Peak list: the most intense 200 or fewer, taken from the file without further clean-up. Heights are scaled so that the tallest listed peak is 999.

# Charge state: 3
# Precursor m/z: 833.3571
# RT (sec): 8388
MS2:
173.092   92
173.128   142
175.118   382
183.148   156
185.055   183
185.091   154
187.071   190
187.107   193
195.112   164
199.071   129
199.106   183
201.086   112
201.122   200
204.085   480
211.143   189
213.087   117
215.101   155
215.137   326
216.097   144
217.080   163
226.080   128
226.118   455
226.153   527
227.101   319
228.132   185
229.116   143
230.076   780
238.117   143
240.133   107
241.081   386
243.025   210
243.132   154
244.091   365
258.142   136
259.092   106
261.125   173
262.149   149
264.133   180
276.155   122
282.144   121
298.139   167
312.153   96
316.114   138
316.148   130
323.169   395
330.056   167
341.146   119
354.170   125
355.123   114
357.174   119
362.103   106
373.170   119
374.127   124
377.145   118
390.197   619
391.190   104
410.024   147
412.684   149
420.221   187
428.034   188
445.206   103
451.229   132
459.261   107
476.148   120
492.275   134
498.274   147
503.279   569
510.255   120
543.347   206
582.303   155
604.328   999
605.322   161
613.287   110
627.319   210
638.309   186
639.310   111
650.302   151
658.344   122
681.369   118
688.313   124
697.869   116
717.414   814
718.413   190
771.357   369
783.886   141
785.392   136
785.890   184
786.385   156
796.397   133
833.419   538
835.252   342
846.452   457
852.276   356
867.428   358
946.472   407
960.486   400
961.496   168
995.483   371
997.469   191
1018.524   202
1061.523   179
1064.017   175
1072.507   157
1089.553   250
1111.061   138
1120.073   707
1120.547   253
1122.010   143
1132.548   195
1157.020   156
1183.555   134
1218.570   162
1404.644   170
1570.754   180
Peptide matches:
  DNMDDNFLEGEEENELTLNEK (firm)
PTMs: none; Elemental formula: C102H156N26O45S; Calculated mass: 2497.0439 Da; Precursor error: +2.2 ppm; Matched intensity: 29%; Bond coverage: 13 of 20; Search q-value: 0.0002; Neutral mass: 2497.049 Da; Order taken from the database: D1-N2, M3-D4, D5-F7, L8-E9, G10-E11, E20-K21
Matched peaks: 604.328 = y(5)+, 717.414 = y(6)+, 230.076 = b(2)+, 390.197 = y(3)+, 503.279 = y(4)+, 846.452 = y(7)+, 960.486 = y(8)+, 852.276 = b(7)+, 835.252 = b(7)-NH3+, 1089.553 = y(9)+, 718.413 = y(6)+ 13C, 1404.644 = y(12)+, 961.496 = y(8)+ 13C, 1218.570 = y(10)+, 1072.507 = y(9)-NH3+, 316.114 = internal EGE, 258.142 = y(2)-H2O+, 276.155 = y(2)+, 476.148 = b(4)+, 357.174 = internal NEL, 373.170 = y(3)-NH3+, 377.145 = internal DNF, 362.103 = internal MDD

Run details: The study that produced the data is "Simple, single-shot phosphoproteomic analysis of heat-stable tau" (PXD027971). Species in the dataset: Macaca mulatta and Rattus norvegicus. Sample details: material: dorsolateral prefrontal cortex; time: 15.5 years of age; age group: young; extract: heat-stable fraction, TiO2 phosphopeptide enrichment. Digestion was done with trypsin. Spectrometer: Q Exactive.